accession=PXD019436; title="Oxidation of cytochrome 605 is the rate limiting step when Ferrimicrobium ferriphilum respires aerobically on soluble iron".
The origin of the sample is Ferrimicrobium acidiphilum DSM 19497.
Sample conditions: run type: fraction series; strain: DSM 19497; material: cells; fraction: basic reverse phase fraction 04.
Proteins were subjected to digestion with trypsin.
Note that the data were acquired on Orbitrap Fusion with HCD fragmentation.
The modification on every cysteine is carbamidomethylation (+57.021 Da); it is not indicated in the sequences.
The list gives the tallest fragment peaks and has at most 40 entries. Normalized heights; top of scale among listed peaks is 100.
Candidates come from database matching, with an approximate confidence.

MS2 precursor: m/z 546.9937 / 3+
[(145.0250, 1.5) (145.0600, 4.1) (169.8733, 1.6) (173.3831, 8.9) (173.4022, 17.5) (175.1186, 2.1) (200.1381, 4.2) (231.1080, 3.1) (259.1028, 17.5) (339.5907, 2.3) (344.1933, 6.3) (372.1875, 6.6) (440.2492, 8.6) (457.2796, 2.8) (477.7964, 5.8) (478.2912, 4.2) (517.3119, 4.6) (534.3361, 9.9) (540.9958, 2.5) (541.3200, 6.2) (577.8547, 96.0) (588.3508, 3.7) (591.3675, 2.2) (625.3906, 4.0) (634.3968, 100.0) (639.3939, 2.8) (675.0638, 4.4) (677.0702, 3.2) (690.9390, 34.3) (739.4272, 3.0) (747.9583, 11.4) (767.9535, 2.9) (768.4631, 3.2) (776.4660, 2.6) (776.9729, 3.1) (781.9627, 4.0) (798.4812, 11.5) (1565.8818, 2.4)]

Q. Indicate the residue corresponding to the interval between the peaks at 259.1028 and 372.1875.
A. The match is leucine or isoleucine (L/I): gap 113.0847, residue mass 113.0841.

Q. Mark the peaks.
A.
175.1186: y1
517.3119: y5
588.3508: y6
798.4812: y8
477.7964: y9^2+
534.3361: y10^2+
577.8547: y11^2+
634.3968: y12^2+
690.9390: y13^2+
747.9583: y14^2+
776.4660: y15^2+
145.0600: b2
259.1028: b3
372.1875: b4
625.3906: y12-H2O^2+
767.9535: y15-NH3^2+
231.1080: a3
344.1933: a4
540.9958: precursor-H2O^3+
541.3200: precursor-NH3^3+
440.2492: internal PLAGT
776.9729: y15^2+ iso1

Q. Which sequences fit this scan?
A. SGNLLSLRPLAGTALR [0.99]

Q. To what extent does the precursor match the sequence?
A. The calculated value is m/z 546.9932, and the resulting error is +1.0 ppm.

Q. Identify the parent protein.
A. Salicylate biosynthesis isochorismate synthase (pchA, A0A0D8FUA3), residues 204 to 219.

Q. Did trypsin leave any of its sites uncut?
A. None.

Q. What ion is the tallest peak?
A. The peak at m/z 634.3968 is the ion y12^2+, which here means the last 12 residues (LSLRPLAGTALR), charge 2+.